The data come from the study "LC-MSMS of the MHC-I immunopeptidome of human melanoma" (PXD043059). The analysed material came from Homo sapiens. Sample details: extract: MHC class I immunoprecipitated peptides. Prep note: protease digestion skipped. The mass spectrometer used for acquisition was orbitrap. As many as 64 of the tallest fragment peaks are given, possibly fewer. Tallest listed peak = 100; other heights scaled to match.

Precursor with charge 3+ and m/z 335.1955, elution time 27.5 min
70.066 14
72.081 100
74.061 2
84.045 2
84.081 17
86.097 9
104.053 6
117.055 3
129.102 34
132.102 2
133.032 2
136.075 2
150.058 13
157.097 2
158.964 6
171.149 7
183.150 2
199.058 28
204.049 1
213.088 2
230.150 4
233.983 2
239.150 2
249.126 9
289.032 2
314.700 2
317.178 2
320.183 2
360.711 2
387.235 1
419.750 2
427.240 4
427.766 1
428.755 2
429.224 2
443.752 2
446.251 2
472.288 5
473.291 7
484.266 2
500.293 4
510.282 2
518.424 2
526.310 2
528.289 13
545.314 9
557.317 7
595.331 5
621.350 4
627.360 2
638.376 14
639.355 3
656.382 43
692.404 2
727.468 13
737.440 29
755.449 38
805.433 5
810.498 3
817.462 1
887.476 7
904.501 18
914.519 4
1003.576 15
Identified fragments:
y(1): 150.058
y(2): 249.126
y(7): 805.433
y(8): 904.501
b(5): 526.310
b(6): 627.360
b(7): 755.449
b(8)(2+): 427.766
y(8)-NH3: 887.476
y(8)-H2O(2+): 443.752
b(7)-H2O: 737.440
a(2): 171.149
p: 1003.576
internal TK: 230.150
internal VRGN: 427.240
imm. V: 72.081
imm. T: 74.061
imm. K-NH3: 84.081
imm. M: 104.053
Ranked matches:
1. VVRGNTKVM, 99%
Calculated monoisotopic mass: 1002.5644 Da | Precursor error: +0.2 ppm | Share of listed intensity explained: 50% | Backbone bonds with an ion: 6 of 8 | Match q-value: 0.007 | Taxon: Homo sapiens | Residues the ladder does not order: R3-N5